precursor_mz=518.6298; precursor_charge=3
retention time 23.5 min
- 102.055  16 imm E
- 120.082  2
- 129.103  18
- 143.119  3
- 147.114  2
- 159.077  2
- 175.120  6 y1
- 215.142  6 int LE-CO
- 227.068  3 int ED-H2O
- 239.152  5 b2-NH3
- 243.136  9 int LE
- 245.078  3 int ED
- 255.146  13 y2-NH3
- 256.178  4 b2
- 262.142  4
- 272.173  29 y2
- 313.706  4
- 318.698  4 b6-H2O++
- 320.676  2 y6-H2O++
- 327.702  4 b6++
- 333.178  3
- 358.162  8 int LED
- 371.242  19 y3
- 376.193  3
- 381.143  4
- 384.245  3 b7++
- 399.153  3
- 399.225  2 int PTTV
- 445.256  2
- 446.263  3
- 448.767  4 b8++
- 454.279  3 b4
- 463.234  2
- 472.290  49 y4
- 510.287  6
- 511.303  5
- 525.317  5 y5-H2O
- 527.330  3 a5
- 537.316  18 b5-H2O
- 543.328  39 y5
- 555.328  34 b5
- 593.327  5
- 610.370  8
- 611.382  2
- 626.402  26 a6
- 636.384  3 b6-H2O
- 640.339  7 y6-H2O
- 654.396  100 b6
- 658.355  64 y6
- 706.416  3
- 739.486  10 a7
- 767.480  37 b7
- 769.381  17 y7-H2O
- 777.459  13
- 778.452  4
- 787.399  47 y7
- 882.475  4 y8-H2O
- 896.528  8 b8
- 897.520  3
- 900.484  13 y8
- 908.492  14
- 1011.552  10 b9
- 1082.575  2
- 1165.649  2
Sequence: VRPTTVLEDATVPR
Confidence: almost certain
Monoisotopic mass: 1552.8573 Da
Mass error: +6.6 ppm
Intensity explained: 84%
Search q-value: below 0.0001
Source protein: Glycolate oxidase subunit GlcD (C3Y92_09510, A0A4P6HL93)
Residues: 332-345
Residues the ladder does not order: V1-R2, P3-T4

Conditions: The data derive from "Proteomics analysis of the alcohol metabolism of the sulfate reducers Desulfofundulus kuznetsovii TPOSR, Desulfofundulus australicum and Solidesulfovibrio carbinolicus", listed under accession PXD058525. Experimental condition: material: cells; genotype: wild type; treatment: electron donor: methanol; dose: 20 mM; medium: sulfate basal medium with cobalt and vitamin B12; time: mid-exponential phase. Protease for the digest: trypsin. Which instrument and fragmentation? Orbitrap Exploris 480 and HCD.